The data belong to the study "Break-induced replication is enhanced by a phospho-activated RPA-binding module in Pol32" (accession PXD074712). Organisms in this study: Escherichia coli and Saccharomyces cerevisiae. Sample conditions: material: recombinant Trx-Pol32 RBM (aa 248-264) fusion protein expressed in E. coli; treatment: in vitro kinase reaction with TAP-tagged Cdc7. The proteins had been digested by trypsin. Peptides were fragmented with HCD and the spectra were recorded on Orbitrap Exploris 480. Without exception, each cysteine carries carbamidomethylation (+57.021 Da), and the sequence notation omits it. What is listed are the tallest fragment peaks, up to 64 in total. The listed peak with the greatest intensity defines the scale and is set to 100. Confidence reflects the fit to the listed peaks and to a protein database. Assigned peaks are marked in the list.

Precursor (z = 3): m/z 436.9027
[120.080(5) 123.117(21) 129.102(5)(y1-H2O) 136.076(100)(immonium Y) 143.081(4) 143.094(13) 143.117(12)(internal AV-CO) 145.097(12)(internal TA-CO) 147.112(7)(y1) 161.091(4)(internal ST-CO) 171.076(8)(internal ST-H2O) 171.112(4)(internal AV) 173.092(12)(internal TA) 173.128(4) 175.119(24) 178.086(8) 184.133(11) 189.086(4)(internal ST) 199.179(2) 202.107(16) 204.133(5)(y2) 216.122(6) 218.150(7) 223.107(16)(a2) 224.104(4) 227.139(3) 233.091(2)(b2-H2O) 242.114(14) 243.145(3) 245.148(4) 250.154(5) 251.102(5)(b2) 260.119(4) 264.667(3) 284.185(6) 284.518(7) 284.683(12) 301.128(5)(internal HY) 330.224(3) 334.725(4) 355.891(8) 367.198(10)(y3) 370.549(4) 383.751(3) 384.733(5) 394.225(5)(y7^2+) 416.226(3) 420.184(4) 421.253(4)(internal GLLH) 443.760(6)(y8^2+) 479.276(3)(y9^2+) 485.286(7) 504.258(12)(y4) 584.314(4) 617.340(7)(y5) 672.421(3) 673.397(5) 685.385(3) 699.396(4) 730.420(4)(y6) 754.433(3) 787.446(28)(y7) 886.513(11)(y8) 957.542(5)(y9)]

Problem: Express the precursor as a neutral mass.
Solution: Multiplying (m/z − 1.00728) by 3 gives a neutral mass of 1307.686 Da.

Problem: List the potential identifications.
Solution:
1) YSTAVGLLHYGK | 99%

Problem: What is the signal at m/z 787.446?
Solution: You are looking at y7 at m/z 787.446, which corresponds to the last 7 residues (GLLHYGK), charge 1+.

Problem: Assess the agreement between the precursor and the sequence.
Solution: Calc. m/z 436.9031, error -0.9 ppm.